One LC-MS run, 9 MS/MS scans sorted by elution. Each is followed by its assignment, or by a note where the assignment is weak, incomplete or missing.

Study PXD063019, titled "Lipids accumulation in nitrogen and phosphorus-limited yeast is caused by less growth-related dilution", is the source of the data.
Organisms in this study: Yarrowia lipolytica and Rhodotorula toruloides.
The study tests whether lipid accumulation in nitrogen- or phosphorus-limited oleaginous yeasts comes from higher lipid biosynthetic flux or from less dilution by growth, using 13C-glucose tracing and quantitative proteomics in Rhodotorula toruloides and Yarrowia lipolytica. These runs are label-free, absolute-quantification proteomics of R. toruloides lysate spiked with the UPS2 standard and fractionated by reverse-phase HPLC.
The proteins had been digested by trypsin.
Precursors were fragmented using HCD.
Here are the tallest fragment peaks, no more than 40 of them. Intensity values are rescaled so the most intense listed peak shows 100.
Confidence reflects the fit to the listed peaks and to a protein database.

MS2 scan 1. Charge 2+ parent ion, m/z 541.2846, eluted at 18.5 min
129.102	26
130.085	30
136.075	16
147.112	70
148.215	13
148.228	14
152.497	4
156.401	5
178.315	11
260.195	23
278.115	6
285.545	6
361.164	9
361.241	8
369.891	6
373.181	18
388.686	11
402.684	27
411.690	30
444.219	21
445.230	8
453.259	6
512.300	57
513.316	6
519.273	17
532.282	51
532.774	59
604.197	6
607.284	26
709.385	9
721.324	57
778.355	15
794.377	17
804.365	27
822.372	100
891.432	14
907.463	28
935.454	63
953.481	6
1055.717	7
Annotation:
147.112 → y1
260.195 → y2
361.241 → y3
709.385 → y6
373.181 → b3
444.219 → b4
607.284 → b5
721.324 → b6
361.164 → b6^2+
822.372 → b7
411.690 → b7^2+
935.454 → b8
129.102 → y1-H2O
130.085 → y1-NH3
804.365 → b7-H2O
402.684 → b7-H2O^2+
794.377 → a7
907.463 → a8
532.282 → p-H2O^2+
532.774 → p-NH3^2+
278.115 → int YN
136.075 → Y immonium
Sequence: RTDAYNTIK
Estimated probability: 0.90
Mods: none
Precursor error: -1.6 ppm

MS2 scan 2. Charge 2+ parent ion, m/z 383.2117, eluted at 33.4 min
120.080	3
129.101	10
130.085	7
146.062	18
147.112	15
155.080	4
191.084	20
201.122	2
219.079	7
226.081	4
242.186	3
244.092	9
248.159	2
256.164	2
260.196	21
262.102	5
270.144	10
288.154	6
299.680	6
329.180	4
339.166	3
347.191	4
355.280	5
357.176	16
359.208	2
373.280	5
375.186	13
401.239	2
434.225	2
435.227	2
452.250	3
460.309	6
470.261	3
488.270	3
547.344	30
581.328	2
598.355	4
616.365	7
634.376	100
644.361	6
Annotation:
147.112 → y1
260.196 → y2
373.280 → y3
460.309 → y4
547.344 → y5
634.376 → y6
219.079 → b2
129.101 → y1-H2O
130.085 → y1-NH3
242.186 → y2-H2O
616.365 → y6-H2O
191.084 → a2
201.122 → int SL
244.092 → int SSS-H2O
262.102 → int SSS
270.144 → int SSL-H2O
288.154 → int SSL
375.186 → int SSSL
401.239 → int SSLL
Sequence: MSSSLLK
Estimated probability: 0.98
Mods: none
Precursor error: -1.8 ppm

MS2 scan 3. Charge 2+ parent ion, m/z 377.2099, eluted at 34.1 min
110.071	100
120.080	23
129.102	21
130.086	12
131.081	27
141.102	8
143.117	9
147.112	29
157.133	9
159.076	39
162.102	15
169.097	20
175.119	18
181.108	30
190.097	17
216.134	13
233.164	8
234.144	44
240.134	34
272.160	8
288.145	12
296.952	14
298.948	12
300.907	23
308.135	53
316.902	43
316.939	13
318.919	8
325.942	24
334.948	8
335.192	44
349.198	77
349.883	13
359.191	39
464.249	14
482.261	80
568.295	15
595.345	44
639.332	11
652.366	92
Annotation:
147.112 → y1
234.144 → y2
335.192 → y3
482.261 → y4
595.345 → y5
652.366 → y6
159.076 → b2
272.160 → b3
129.102 → y1-H2O
130.086 → y1-NH3
216.134 → y2-H2O
464.249 → y4-H2O
131.081 → a2
120.080 → F immonium
Sequence: TGLFTSK
Estimated probability: 0.95
Mods: none
Precursor error: -2.1 ppm

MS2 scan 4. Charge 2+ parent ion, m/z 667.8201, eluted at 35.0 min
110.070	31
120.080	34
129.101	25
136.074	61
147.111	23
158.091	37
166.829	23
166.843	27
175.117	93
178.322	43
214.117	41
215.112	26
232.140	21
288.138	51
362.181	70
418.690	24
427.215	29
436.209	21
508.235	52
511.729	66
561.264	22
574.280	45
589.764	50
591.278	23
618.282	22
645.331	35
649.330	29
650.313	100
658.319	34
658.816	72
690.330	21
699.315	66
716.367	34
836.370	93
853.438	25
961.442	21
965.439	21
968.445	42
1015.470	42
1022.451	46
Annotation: nothing assigned
Sequence: unidentified

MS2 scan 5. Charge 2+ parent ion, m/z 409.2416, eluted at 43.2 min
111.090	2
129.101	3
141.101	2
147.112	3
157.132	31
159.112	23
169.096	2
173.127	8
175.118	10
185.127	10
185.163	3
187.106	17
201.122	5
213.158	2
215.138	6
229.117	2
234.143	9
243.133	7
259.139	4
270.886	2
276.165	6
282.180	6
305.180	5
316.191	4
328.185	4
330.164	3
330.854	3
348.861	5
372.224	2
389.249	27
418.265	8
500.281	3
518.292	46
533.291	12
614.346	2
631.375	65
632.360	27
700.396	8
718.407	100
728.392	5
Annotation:
175.118 → y1
276.165 → y2
389.249 → y3
518.292 → y4
631.375 → y5
316.191 → y5^2+
718.407 → y6
187.106 → b2
259.139 → y2-NH3
372.224 → y3-NH3
500.281 → y4-H2O
614.346 → y5-NH3
700.396 → y6-H2O
169.096 → b2-H2O
282.180 → b3-H2O
159.112 → a2
173.127 → int SL-CO
201.122 → int SL
215.138 → int LT
243.133 → int LE
330.164 → int SLE
Sequence: VSLELTR
Estimated probability: 0.95
Mods: none
Precursor error: -2.3 ppm

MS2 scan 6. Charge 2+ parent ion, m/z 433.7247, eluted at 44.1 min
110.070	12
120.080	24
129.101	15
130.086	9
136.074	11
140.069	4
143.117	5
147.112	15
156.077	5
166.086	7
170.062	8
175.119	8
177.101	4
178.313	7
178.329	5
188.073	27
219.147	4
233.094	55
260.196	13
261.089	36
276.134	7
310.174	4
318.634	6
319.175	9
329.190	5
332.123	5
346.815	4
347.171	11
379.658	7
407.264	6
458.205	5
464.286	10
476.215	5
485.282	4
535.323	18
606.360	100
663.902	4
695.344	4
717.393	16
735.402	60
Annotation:
147.112 → y1
260.196 → y2
407.264 → y3
464.286 → y4
535.323 → y5
606.360 → y6
735.402 → y7
261.089 → b2
332.123 → b3
129.101 → y1-H2O
130.086 → y1-NH3
717.393 → y7-H2O
233.094 → a2
276.134 → int AGF
347.171 → int AAGF
120.080 → F immonium
Sequence: MEAAGFIK
Estimated probability: 0.90
Mods: none
Precursor error: -2.2 ppm

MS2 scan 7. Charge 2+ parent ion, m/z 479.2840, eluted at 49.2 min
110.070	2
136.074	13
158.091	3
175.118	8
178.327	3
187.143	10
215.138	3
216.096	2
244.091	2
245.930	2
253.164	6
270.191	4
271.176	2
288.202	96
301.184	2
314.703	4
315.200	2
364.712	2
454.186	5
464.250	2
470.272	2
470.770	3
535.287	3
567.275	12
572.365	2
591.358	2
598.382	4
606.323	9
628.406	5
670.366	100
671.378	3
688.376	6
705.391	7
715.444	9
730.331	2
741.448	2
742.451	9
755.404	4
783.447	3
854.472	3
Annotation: nothing assigned
Sequence: none found

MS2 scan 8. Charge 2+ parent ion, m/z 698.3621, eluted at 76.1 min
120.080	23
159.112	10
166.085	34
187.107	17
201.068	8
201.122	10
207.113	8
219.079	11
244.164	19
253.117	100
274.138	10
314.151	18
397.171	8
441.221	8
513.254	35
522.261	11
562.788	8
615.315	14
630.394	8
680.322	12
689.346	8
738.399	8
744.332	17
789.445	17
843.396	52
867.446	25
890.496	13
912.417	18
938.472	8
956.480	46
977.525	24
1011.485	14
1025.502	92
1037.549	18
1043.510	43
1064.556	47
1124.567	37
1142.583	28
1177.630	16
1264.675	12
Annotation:
244.164 → y2
789.445 → y7
890.496 → y8
977.525 → y9
1064.556 → y10
1177.630 → y11
1264.675 → y12
219.079 → b2
201.068 → b2-H2O
314.151 → b3-H2O
120.080 → F immonium
Sequence: MSLSSTFDVALPK
Estimated probability: 0.99
Mods: none
Precursor error: -1.4 ppm
Taxon: Rhodotorula toruloides

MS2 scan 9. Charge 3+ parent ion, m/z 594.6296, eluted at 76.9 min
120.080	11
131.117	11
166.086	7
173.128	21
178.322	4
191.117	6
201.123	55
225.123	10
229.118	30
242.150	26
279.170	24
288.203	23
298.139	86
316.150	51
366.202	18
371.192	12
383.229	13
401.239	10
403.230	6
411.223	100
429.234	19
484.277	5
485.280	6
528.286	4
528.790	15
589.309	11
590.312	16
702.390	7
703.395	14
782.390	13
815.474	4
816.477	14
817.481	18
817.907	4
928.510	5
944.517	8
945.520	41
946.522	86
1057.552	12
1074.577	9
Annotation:
782.390 → y13^2+
817.907 → y14^2+
191.117 → a2
120.080 → F immonium
Sequence: FASEELVHEVLAM(+15.99)YK
Estimated probability: 0.55
Next best: none of these, 0.45